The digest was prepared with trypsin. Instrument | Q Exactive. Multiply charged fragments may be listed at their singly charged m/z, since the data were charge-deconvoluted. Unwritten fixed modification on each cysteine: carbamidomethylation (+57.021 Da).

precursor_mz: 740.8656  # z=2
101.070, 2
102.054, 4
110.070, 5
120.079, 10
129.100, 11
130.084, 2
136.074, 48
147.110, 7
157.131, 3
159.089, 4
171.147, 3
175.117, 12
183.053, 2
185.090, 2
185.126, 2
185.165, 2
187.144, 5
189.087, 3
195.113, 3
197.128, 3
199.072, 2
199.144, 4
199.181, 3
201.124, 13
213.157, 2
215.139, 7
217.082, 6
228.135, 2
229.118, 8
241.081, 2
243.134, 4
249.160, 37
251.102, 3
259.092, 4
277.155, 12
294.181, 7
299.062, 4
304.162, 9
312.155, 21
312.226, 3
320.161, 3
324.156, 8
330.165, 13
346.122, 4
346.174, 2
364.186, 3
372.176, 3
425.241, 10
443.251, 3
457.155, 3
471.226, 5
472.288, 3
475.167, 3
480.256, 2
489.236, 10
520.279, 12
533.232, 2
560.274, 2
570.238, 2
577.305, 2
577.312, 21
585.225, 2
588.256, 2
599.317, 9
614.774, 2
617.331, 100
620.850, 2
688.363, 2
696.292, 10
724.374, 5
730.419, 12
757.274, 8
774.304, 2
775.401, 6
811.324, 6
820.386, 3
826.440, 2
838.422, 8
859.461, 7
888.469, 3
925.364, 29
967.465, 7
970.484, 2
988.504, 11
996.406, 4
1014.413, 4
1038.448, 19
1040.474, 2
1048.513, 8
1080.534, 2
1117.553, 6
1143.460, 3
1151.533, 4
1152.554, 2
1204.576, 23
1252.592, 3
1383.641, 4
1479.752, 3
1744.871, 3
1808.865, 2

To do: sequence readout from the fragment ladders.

Precursor record: m/z 740.8656 | charge 2+ | neutral mass 1479.717 Da.

y ladder as read from the C-terminus, with water plus a proton (19.018) as the base:
y1 147.110: +128.092 = K
y2 294.181: +147.071 = F
y4 520.279: +226.098 = a gap (could be E + P, in either order)
y5 617.331: +97.052 = P
y6 730.419: +113.088 = L/I
y7 859.461: +129.042 = E
y8 988.504: +129.043 = E
y9 1117.553: +129.049 = E
y10 1204.576: +87.023 = S
Interval from the last y ion to the full peptide (MH+): 276.15 = a gap (could be L/I + Y, in either order)

b ladder, read from the N-terminal end, beginning with a proton (1.007):
b2 277.155: +276.148 = a gap (could be L/I + Y, in either order)
b3 364.186: +87.031 = S

Partial sequence: {276.148}SEEELP{226.098}FK. L = Leu or Ile.

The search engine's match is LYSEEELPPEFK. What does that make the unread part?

The gap of 276.148 is LY, calculated 276.147.
The gap of 226.098 is PE, calculated 226.095.
Its calculated mass is 1479.713 Da, and the precursor gives 1479.717.

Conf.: almost certain
Annotation: y5 (617.331), imm. Y (136.074), a2 (249.160), y10 (1204.576), b2 (277.155), y6 (730.419), y4 (520.279), y8 (988.504), imm. F (120.079), y5-H2O (599.317), internal PPE (324.156), internal EL-CO (215.139), y7 (859.461), y2 (294.181), y1 (147.110), internal SE (217.082), y9 (1117.553), internal PPEF (471.226), internal EE (259.092), internal EL (243.134), b3 (364.186), internal SEEE (475.167), internal EEL (372.176), internal SE-CO (189.087), internal YS (251.102), internal PP (195.113), internal EE-H2O (241.081), y8-H2O (970.484), internal SE-H2O (199.072), y1-NH3 (130.084), b3-H2O (346.174)